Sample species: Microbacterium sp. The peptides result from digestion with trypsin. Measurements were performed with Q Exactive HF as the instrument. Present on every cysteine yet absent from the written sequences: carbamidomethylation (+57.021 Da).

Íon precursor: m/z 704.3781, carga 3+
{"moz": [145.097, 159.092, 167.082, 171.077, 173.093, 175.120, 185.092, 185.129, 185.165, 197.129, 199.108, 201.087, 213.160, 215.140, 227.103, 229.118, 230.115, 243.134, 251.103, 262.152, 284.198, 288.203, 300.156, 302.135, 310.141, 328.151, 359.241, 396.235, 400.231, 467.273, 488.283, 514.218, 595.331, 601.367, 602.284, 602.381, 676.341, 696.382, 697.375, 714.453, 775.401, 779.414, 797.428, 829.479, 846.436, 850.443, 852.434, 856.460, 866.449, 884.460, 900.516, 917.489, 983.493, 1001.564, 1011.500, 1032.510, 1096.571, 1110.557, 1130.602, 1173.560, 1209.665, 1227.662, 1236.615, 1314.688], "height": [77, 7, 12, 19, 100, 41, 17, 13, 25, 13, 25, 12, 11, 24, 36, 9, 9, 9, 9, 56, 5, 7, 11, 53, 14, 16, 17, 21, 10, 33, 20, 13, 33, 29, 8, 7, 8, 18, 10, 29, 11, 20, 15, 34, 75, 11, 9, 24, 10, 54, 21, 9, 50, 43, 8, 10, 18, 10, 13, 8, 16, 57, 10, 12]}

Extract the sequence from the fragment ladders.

The precursor appears at m/z 704.3781 with charge 3+; its neutral mass is 2110.112 Da.

The y ions, taken from the C-terminus, build up from water plus a proton (19.018):
y1 175.120: +156.102 = R
y2 288.203: +113.083 = L/I
y3 359.241: +71.038 = A
y4 488.283: +129.042 = E
y5 601.367: +113.084 = L/I
y6 714.453: +113.086 = L/I
y7 829.479: +115.026 = D
y8 900.516: +71.037 = A
y9 1001.564: +101.048 = T
y10 1130.602: +129.038 = E
y11 1227.662: +97.060 = P
y12 1314.688: +87.026 = S
From the final y ion to the whole peptide (MH+): 796.43 = unidentified residues

b series from the N-terminal end, starting value H+ (1.007):
b(n) 396.235: +395.228 = unidentified residues
b(n) 467.273: +71.038 = A
b(n) 595.331: +128.058 = Q
b(n) 696.382: +101.051 = T
b(n) 797.428: +101.046 = T
b(n) 884.460: +87.032 = S
b(n) 1110.557: +226.097 = a mass that would fit E + P

What the steps support is (395.228 Da)AQTTSPETADLLEALR; they leave the rest open. Mass does not tell L from I, so L stands for either.

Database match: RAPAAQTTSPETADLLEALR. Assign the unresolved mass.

The gap of 395.228 is RAPA, calculated 395.228.
Whole peptide: calculated 2110.102 Da, measured 2110.112.

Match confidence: 99%
Fragment assignments:
  1227.662 y11
  884.460 b9
  302.135 internal-ETA
  1001.564 y9
  175.120 y1
  829.479 y7
  595.331 b6
  467.273 b5
  601.367 y5
  714.453 y6
  856.460 a9
  396.235 b4
  900.516 y8
  488.283 y4
  779.414 b8-18
  696.382 b7
  359.241 y3
  328.151 internal-PET
  797.428 b8
  310.141 internal-PET-18
  514.218 internal-PETAD
  1130.602 y10
  1314.688 y12
  300.156 internal-ADL
  866.449 b9-18
  1110.557 b11
  288.203 y2